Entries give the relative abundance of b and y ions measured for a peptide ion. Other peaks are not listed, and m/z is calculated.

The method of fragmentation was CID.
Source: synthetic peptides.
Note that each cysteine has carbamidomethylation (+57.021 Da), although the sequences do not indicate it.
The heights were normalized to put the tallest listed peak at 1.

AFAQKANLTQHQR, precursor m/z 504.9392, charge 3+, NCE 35
BEGIN PEAKS
- 152.09[0.01] <y2++>
- 175.12[0.01] <y1+>
- 219.11[0.10] <b2+>
- 220.62[0.02] <y3++>
- 284.65[0.01] <y4++>
- 290.15[0.02] <b3+>
- 303.18[0.04] <y2+>
- 335.17[0.03] <y5++>
- 366.20[0.01] <b7++>
- 391.72[0.02] <y6++>
- 418.21[0.01] <b4+>
- 422.74[0.01] <b8++>
- 440.24[0.09] <y3+>
- 448.74[0.01] <y7++>
- 473.26[0.02] <b9++>
- 484.26[0.08] <y8++>
- 537.29[0.01] <b10++>
- 546.30[0.01] <b5+>
- 548.30[0.12] <y9++>
- 568.30[0.10] <y4+>
- 605.82[0.03] <b11++>
- 612.33[0.11] <y10++>
- 617.34[0.01] <b6+>
- 647.85[1.00] <y11++>
- 669.34[0.07] <y5+>
- 721.39[0.05] <y12++>
- 731.38[0.02] <b7+>
- 782.43[0.01] <y6+>
- 844.47[0.02] <b8+>
- 896.47[0.01] <y7+>
- 945.52[0.01] <b9+>
- 967.51[0.01] <y8+>
- 1073.57[0.01] <b10+>
- 1095.60[0.01] <y9+>
- 1210.63[0.01] <b11+>
END PEAKS

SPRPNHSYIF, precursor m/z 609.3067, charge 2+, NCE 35
BEGIN PEAKS
- 185.09[0.01] <b2+>
- 279.17[0.05] <y2+>
- 341.19[0.02] <b3+>
- 345.18[0.04] <b6++>
- 388.69[0.11] <b7++>
- 438.25[0.01] <b4+>
- 442.23[0.01] <y3+>
- 470.23[0.55] <b8++>
- 526.77[1.00] <b9++>
- 529.27[0.02] <y4+>
- 552.29[0.04] <b5+>
- 565.79[0.06] <y9++>
- 666.32[0.01] <y5+>
- 689.35[0.07] <b6+>
- 776.38[0.07] <b7+>
- 780.37[0.01] <y6+>
- 877.42[0.02] <y7+>
- 939.44[0.09] <b8+>
- 1033.52[0.01] <y8+>
- 1052.53[0.02] <b9+>
END PEAKS

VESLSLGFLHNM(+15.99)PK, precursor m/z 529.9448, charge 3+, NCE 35
BEGIN PEAKS
- 196.10[0.01] <y3++>
- 229.12[0.10] <b2+>
- 244.17[0.01] <y2+>
- 253.13[0.01] <y4++>
- 316.15[0.01] <b3+>
- 321.66[0.01] <y5++>
- 378.20[0.01] <y6++>
- 391.20[0.01] <y3+>
- 429.23[0.02] <b4+>
- 451.73[0.01] <y7++>
- 480.24[0.03] <y8++>
- 505.24[0.01] <y4+>
- 516.27[0.01] <b5+>
- 536.78[0.01] <y9++>
- 542.30[0.01] <b10++>
- 580.30[0.09] <y10++>
- 599.32[0.01] <b11++>
- 629.35[0.01] <b6+>
- 636.84[0.06] <y11++>
- 642.30[0.01] <y5+>
- 680.36[1.00] <y12++>
- 686.37[0.01] <b7+>
- 744.88[0.07] <y13++>
- 755.39[0.01] <y6+>
- 833.44[0.01] <b8+>
- 902.46[0.01] <y7+>
- 946.52[0.01] <b9+>
- 959.48[0.01] <y8+>
- 1072.56[0.01] <y9+>
- 1159.59[0.01] <y10+>
END PEAKS

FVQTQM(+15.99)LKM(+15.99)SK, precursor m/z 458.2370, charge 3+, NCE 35
BEGIN PEAKS
- 147.11[0.01] <y1+>
- 191.09[0.01] <y3++>
- 234.14[0.01] <y2+>
- 247.14[0.21] <b2+>
- 255.14[0.01] <y4++>
- 375.20[0.05] <b3+>
- 381.18[0.01] <y3+>
- 385.20[0.01] <y6++>
- 449.23[0.13] <y7++>
- 476.25[0.01] <b4+>
- 496.77[0.01] <b8++>
- 499.75[0.21] <y8++>
- 509.28[0.01] <y4+>
- 563.78[1.00] <y9++>
- 570.28[0.01] <b9++>
- 604.31[0.02] <b5+>
- 613.32[0.13] <y10++>
- 613.80[0.13] <b10++>
- 622.36[0.02] <y5+>
- 751.34[0.01] <b6+>
- 769.39[0.01] <y6+>
- 864.43[0.01] <b7+>
- 897.45[0.01] <y7+>
- 998.50[0.01] <y8+>
- 1139.56[0.01] <b9+>
END PEAKS

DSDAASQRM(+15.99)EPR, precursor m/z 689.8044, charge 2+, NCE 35
BEGIN PEAKS
- 203.07[0.01] <b2+>
- 272.17[0.68] <y2+>
- 318.09[0.02] <b3+>
- 389.13[0.01] <b4+>
- 401.21[0.01] <y3+>
- 416.71[0.01] <y6++>
- 460.17[0.02] <b5+>
- 460.22[0.02] <y7++>
- 495.74[0.01] <y8++>
- 531.26[0.93] <y9++>
- 547.20[0.01] <b6+>
- 548.25[0.04] <y4+>
- 554.22[0.01] <b10++>
- 588.77[0.05] <y10++>
- 602.75[0.01] <b11++>
- 632.29[1.00] <y11++>
- 675.26[0.01] <b7+>
- 704.35[0.01] <y5+>
- 831.36[0.03] <b8+>
- 832.41[0.01] <y6+>
- 919.44[0.01] <y7+>
- 978.39[0.01] <b9+>
- 990.48[0.01] <y8+>
- 1061.52[0.01] <y9+>
- 1107.44[0.45] <b10+>
- 1204.49[0.01] <b11+>
END PEAKS

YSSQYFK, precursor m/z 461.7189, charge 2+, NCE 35
BEGIN PEAKS
- 147.11[0.04] <y1+>
- 251.10[0.30] <b2+>
- 293.16[0.01] <y4++>
- 294.18[0.08] <y2+>
- 336.67[0.02] <y5++>
- 338.13[0.01] <b3+>
- 380.19[0.01] <y6++>
- 457.24[0.02] <y3+>
- 466.19[0.01] <b4+>
- 585.30[0.06] <y4+>
- 629.26[0.03] <b5+>
- 672.34[1.00] <y5+>
- 759.37[0.35] <y6+>
- 776.33[0.05] <b6+>
END PEAKS

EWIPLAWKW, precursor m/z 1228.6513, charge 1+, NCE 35
BEGIN PEAKS
- 429.21[0.03] <b3+>
- 519.27[0.07] <y3+>
- 526.27[0.01] <b4+>
- 590.31[0.09] <y4+>
- 639.35[0.02] <b5+>
- 710.39[0.22] <b6+>
- 800.45[1.00] <y6+>
- 896.47[0.42] <b7+>
- 913.53[0.11] <y7+>
- 1024.56[0.06] <b8+>
- 1099.61[0.06] <y8+>
END PEAKS

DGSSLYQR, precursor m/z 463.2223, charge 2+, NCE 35
BEGIN PEAKS
- 173.06[0.13] <b2+>
- 175.12[0.36] <y1+>
- 260.09[0.33] <b3+>
- 290.17[0.01] <y4++>
- 303.18[0.41] <y2+>
- 333.68[0.04] <y5++>
- 347.12[0.11] <b4+>
- 377.20[0.34] <y6++>
- 466.24[0.03] <y3+>
- 579.32[0.61] <y4+>
- 623.27[0.16] <b6+>
- 666.36[1.00] <y5+>
- 751.33[0.23] <b7+>
- 753.39[0.19] <y6+>
- 810.41[0.01] <y7+>
END PEAKS

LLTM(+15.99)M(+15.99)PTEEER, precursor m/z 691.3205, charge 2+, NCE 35
BEGIN PEAKS
- 227.18[0.03] <b2+>
- 304.16[0.08] <y2+>
- 328.22[0.03] <b3+>
- 332.15[0.01] <y5++>
- 380.68[0.01] <y6++>
- 433.20[0.09] <y3+>
- 454.19[0.03] <y7++>
- 475.26[0.04] <b4+>
- 527.71[0.10] <y8++>
- 562.25[0.05] <y4+>
- 578.24[1.00] <y9++>
- 622.29[0.14] <b5+>
- 634.78[0.12] <y10++>
- 663.29[0.02] <y5+>
- 719.35[0.01] <b6+>
- 760.35[0.58] <y6+>
- 820.39[0.02] <b7+>
- 907.38[0.30] <y7+>
- 949.44[0.03] <b8+>
- 1054.42[0.10] <y8+>
- 1078.48[0.04] <b9+>
- 1155.47[0.12] <y9+>
- 1207.52[0.02] <b10+>
- 1268.55[0.01] <y10+>
END PEAKS

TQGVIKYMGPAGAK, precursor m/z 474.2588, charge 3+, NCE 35
BEGIN PEAKS
- 138.09[0.01] <y3++>
- 147.11[0.01] <y1+>
- 218.15[0.01] <y2+>
- 222.13[0.01] <y5++>
- 230.11[0.18] <b2+>
- 250.65[0.01] <y6++>
- 275.17[0.01] <y3+>
- 287.14[0.02] <b3+>
- 314.19[0.01] <b6++>
- 316.17[0.01] <y7++>
- 346.21[0.01] <y4+>
- 386.20[0.03] <b4+>
- 395.73[0.01] <b7++>
- 397.70[0.03] <y8++>
- 443.26[0.04] <y5+>
- 461.25[0.01] <b8++>
- 461.74[0.04] <y9++>
- 499.29[0.02] <b5+>
- 500.28[0.14] <y6+>
- 518.29[0.13] <y10++>
- 538.28[0.01] <b10++>
- 567.82[0.03] <y11++>
- 596.33[1.00] <y12++>
- 602.31[0.01] <b12++>
- 627.38[0.02] <b6+>
- 631.32[0.04] <y7+>
- 637.83[0.01] <b13++>
- 660.36[0.04] <y13++>
- 790.45[0.01] <b7+>
- 794.39[0.03] <y8+>
- 921.49[0.01] <b8+>
- 922.48[0.01] <y9+>
- 978.51[0.01] <b9+>
- 1035.57[0.01] <y10+>
END PEAKS

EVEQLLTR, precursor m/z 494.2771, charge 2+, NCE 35
BEGIN PEAKS
- 175.12[0.20] <y1+>
- 229.12[0.07] <b2+>
- 276.17[1.00] <y2+>
- 315.70[0.05] <y5++>
- 358.16[0.04] <b3+>
- 380.22[0.14] <y6++>
- 389.25[0.79] <y3+>
- 502.33[0.43] <y4+>
- 599.30[0.06] <b5+>
- 630.39[0.21] <y5+>
- 712.39[0.33] <b6+>
- 759.44[0.25] <y6+>
- 813.44[0.04] <b7+>
- 858.50[0.03] <y7+>
END PEAKS

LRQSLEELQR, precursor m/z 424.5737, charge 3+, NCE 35
BEGIN PEAKS
- 152.09[0.01] <y2++>
- 175.12[0.21] <y1+>
- 208.63[0.07] <y3++>
- 243.15[0.06] <b4++>
- 270.19[0.06] <b2+>
- 273.16[0.07] <y4++>
- 299.69[0.55] <b5++>
- 303.18[0.48] <y2+>
- 337.68[0.21] <y5++>
- 364.21[1.00] <b6++>
- 394.22[0.03] <y6++>
- 398.25[0.06] <b3+>
- 416.26[0.50] <y3+>
- 428.73[0.04] <b7++>
- 437.74[0.01] <y7++>
- 485.27[0.69] <b8++>
- 485.28[0.69] <b4+>
- 501.76[0.02] <y8++>
- 545.30[0.94] <y4+>
- 549.30[0.16] <b9++>
- 579.81[0.02] <y9++>
- 598.37[0.42] <b5+>
- 674.35[0.65] <y5+>
- 727.41[0.19] <b6+>
- 787.43[0.01] <y6+>
- 856.45[0.07] <b7+>
- 969.54[0.01] <b8+>
END PEAKS

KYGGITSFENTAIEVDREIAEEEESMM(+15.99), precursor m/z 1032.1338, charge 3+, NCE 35
BEGIN PEAKS
- 292.17[0.01] <b2+>
- 297.09[0.02] <y2+>
- 349.19[0.01] <b3+>
- 354.19[0.01] <b7++>
- 384.13[0.06] <y3+>
- 406.21[0.01] <b4+>
- 492.25[0.01] <b9++>
- 513.17[0.04] <y4+>
- 519.29[0.01] <b5+>
- 620.34[0.01] <b6+>
- 635.31[0.02] <b12++>
- 642.21[0.08] <y5+>
- 685.28[0.01] <y11++>
- 691.85[0.01] <b13++>
- 707.37[0.01] <b7+>
- 742.80[0.02] <y12++>
- 756.37[0.03] <b14++>
- 771.25[0.16] <y6+>
- 792.33[0.02] <y13++>
- 805.91[0.02] <b15++>
- 854.44[0.01] <b8+>
- 863.42[0.02] <b16++>
- 900.30[0.19] <y7+>
- 941.47[0.09] <b17++>
- 971.33[0.30] <y8+>
- 983.48[0.03] <b9+>
- 999.44[0.03] <y17++>
- 1005.99[0.13] <b18++>
- 1056.46[0.01] <y18++>
- 1062.53[1.00] <b19++>
- 1084.42[0.04] <y9+>
- 1097.53[0.02] <b10+>
- 1098.05[0.76] <b20++>
- 1120.98[0.02] <y19++>
- 1162.57[0.97] <b21++>
- 1194.51[0.01] <y20++>
- 1198.57[0.02] <b11+>
- 1213.46[0.03] <y10+>
- 1227.10[0.74] <b22++>
- 1238.03[0.01] <y21++>
- 1269.61[0.02] <b12+>
- 1288.55[0.01] <y22++>
- 1291.62[0.54] <b23++>
- 1345.10[0.01] <y23++>
- 1356.14[0.69] <b24++>
- 1369.56[0.01] <y11+>
- 1373.61[0.02] <y24++>
- 1382.70[0.03] <b13+>
- 1399.65[0.37] <b25++>
- 1402.12[0.03] <y25++>
- 1465.17[0.55] <b26++>
- 1483.65[0.01] <y26++>
- 1484.59[0.01] <y12+>
- 1511.74[0.01] <b14+>
- 1583.66[0.01] <y13+>
- 1610.81[0.01] <b15+>
- 1712.70[0.01] <y14+>
- 1725.83[0.01] <b16+>
- 1881.93[0.01] <b17+>
- 1896.82[0.01] <y16+>
END PEAKS

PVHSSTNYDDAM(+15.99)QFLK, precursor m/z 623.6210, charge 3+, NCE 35
BEGIN PEAKS
- 197.13[0.01] <b2+>
- 204.14[0.01] <y3++>
- 211.11[0.01] <b4++>
- 260.20[0.12] <y2+>
- 268.17[0.01] <y4++>
- 305.15[0.01] <b6++>
- 334.19[0.04] <b3+>
- 341.68[0.04] <y5++>
- 362.17[0.12] <b7++>
- 377.20[0.07] <y6++>
- 407.27[0.14] <y3+>
- 421.22[0.09] <b4+>
- 434.72[0.13] <y7++>
- 443.71[0.21] <b8++>
- 492.23[0.28] <y8++>
- 501.22[0.68] <b9++>
- 508.25[0.06] <b5+>
- 535.32[0.21] <y4+>
- 558.73[0.30] <b10++>
- 573.76[0.34] <y9++>
- 594.25[0.23] <b11++>
- 609.30[0.11] <b6+>
- 667.77[0.11] <b12++>
- 681.31[0.02] <y11++>
- 682.36[0.35] <y5+>
- 723.34[0.48] <b7+>
- 731.80[0.18] <b13++>
- 753.40[0.31] <y6+>
- 768.34[0.03] <y13++>
- 805.33[0.39] <b14++>
- 836.87[0.07] <y14++>
- 861.88[1.00] <b15++>
- 868.42[0.62] <y7+>
- 886.40[0.18] <y15++>
- 886.41[0.18] <b8+>
- 983.45[0.53] <y8+>
- 1001.43[0.19] <b9+>
- 1116.46[0.05] <b10+>
- 1146.51[0.07] <y9+>
- 1187.50[0.02] <b11+>
- 1260.56[0.01] <y10+>
- 1334.53[0.01] <b12+>
- 1448.64[0.01] <y12+>
END PEAKS